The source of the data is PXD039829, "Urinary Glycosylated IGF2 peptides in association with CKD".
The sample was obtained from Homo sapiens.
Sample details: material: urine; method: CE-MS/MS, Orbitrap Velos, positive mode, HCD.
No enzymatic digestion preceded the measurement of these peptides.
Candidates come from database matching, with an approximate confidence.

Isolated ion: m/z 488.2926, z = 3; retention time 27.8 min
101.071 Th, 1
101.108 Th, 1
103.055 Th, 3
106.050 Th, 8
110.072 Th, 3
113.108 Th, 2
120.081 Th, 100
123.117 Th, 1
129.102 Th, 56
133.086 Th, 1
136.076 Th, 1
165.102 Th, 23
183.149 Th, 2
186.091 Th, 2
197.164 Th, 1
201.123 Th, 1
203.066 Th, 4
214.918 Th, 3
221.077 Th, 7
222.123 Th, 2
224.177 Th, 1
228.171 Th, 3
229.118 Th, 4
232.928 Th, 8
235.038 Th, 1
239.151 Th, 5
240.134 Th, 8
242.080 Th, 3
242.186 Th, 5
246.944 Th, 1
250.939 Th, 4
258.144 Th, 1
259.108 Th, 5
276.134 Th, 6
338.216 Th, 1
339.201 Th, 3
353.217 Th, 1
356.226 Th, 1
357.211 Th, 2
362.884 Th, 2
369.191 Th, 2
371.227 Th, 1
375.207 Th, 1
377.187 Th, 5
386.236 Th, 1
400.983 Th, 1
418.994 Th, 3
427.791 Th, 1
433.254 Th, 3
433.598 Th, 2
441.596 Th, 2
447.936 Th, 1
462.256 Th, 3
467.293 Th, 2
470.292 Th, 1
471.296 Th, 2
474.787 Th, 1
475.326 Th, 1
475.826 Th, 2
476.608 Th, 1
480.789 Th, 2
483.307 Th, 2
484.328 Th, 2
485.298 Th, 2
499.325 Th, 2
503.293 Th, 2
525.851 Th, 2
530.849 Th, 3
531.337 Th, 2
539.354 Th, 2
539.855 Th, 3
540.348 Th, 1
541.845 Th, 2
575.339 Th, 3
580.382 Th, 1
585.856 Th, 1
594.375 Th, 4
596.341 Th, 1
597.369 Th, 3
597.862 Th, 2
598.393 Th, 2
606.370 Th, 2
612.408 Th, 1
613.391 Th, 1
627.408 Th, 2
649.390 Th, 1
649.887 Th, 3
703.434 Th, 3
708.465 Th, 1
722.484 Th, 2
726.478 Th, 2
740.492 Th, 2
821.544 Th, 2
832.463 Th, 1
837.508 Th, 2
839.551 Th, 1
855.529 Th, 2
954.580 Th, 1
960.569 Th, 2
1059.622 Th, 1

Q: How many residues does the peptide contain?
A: Its length is 12 residues.

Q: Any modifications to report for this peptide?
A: No, none.

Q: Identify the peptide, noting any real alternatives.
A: FQKVKEKLKIDS (0.99)

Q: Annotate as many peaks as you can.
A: {"immonium Q": 101.071, "immonium K": 101.108, "y1": 106.050, "immonium F": 120.081, "y2-H2O": 203.066, "y2": 221.077, "b2-NH3": 259.108, "b2": 276.134, "internal VKE-H2O": 339.201, "internal EKL-H2O": 353.217, "internal QKV": 356.226, "internal VKE": 357.211, "internal EKL": 371.227, "internal KEK": 386.236, "y4": 462.256, "y8++": 480.789, "internal KEKL": 499.325, "b4": 503.293, "y5": 575.339, "y10-NH3++": 585.856, "y10++": 594.375, "y11-H2O++": 649.390, "y11-NH3++": 649.887, "y6": 703.434, "y8": 960.569}